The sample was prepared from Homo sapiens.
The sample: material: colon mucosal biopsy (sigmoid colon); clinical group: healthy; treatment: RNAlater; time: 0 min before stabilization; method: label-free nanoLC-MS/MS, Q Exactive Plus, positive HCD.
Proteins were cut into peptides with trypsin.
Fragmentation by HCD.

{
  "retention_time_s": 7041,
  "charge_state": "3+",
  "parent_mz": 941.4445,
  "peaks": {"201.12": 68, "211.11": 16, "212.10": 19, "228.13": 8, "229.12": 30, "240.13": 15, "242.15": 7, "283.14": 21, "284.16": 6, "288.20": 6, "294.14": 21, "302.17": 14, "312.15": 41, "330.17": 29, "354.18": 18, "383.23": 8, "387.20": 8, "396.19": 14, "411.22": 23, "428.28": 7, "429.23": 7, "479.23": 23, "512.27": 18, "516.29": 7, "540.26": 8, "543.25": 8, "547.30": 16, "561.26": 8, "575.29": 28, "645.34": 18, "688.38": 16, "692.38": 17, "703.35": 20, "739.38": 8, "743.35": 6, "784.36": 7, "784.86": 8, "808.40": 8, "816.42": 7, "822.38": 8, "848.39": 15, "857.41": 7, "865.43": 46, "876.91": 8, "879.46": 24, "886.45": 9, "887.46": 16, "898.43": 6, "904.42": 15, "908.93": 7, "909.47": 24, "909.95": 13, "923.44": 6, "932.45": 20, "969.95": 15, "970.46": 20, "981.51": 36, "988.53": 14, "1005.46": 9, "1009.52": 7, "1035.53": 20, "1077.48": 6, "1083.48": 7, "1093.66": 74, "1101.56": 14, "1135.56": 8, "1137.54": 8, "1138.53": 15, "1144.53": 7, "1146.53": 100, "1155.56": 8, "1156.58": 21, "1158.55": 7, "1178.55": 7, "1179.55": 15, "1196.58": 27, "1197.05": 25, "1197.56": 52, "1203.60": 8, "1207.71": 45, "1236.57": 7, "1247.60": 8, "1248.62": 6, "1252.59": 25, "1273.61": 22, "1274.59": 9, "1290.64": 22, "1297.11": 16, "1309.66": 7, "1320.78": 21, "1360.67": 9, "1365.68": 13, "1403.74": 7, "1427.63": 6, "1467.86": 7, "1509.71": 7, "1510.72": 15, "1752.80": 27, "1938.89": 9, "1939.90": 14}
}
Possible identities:
* EVTVTPNAAWGGEGSLGC(+57.02)GIGYGYLHR selected as M+1: 0.65
* EVTVTPN(+0.98)AAWGGEGSLGC(+57.02)GIGYGYLHR: 0.25
A deamidated peptide is hard to tell from a heavier isotope of the unmodified one.
Taxon: Homo sapiens
Observed mass: 2821.312 Da (M+1 peak)
Peak identities (top candidate): 645.34 -> y5 | 808.40 -> y6 | 865.43 -> y7 | 1035.53 -> y9 | 1252.59 -> y11 | 1365.68 -> y12 | 1509.71 -> y14 | 848.39 -> y16^2+ | 1752.80 -> y17 | 876.91 -> y17^2+ | 1938.89 -> y18 | 969.95 -> y18^2+ | 1005.46 -> y19^2+ | 1146.53 -> y22^2+ | 1197.05 -> y23^2+ | 1297.11 -> y25^2+ | 229.12 -> b2 | 330.17 -> b3 | 429.23 -> b4 | 1178.55 -> y10-17 | 1137.54 -> y22-18^2+ | 211.11 -> b2-18 | 312.15 -> b3-18 | 411.22 -> b4-18 | 512.27 -> b5-18 | 1939.90 -> b20-17 | 201.12 -> a2 | 302.17 -> a3 | 228.13 -> int. GIG | 283.14 -> int. PNA | 354.18 -> int. PNAA | 540.26 -> int. PNAAW | 1179.55 -> y10-17 isotope | 1197.56 -> y23^2+ isotope | 1510.72 -> y14 isotope